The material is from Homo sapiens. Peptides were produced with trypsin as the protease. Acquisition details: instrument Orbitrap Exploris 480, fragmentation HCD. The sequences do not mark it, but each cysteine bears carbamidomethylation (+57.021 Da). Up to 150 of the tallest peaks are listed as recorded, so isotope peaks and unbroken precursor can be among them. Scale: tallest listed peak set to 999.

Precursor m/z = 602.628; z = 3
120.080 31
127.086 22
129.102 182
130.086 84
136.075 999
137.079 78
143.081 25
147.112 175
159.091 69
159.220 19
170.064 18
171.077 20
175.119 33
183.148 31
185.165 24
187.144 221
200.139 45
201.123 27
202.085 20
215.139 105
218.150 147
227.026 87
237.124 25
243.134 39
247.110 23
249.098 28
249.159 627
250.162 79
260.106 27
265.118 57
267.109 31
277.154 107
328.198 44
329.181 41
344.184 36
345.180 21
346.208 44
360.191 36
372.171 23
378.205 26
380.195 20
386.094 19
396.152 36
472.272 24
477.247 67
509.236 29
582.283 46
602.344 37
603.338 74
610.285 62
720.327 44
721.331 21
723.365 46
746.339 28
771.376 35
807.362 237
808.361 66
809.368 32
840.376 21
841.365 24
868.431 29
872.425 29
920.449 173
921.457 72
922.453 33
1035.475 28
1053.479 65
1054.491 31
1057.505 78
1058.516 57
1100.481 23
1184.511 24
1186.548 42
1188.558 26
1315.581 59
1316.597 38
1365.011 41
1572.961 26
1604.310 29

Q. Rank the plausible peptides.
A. {"LYTLEEHLSNEMQAK": "99%"}

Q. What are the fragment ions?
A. 129.102 -> y1-H2O, 130.086 -> y1-NH3, 136.075 -> Imm-Y, 137.079 -> Imm-Y 13C, 147.112 -> y1, 187.144 -> int(TL-CO), 200.139 -> y2-H2O, 201.123 -> y2-NH3, 215.139 -> int(TL), 218.150 -> y2, 237.124 -> int(YT-CO), 243.134 -> int(LE), 249.098 -> int(EH-H2O), 249.159 -> a2, 250.162 -> a2 13C, 260.106 -> int(MQ), 265.118 -> int(YT), 267.109 -> int(EH), 277.154 -> b2, 328.198 -> y3-H2O, 329.181 -> y3-NH3, 346.208 -> y3, 360.191 -> b3-H2O, 378.205 -> b3, 380.195 -> int(EHL), 396.152 -> int(EEH), 477.247 -> y4, 509.236 -> int(LEEH), 720.327 -> y6, 721.331 -> y6 13C, 807.362 -> y7, 808.361 -> y7 13C, 809.368 -> y7 13C2, 920.449 -> y8, 921.457 -> y8 13C, 922.453 -> y8 13C2, 1057.505 -> y9, 1058.516 -> y9 13C, 1186.548 -> y10, 1315.581 -> y11

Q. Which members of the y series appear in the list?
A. y1, y2, y3, y4, y6, y7, y8, y9, y10 and y11.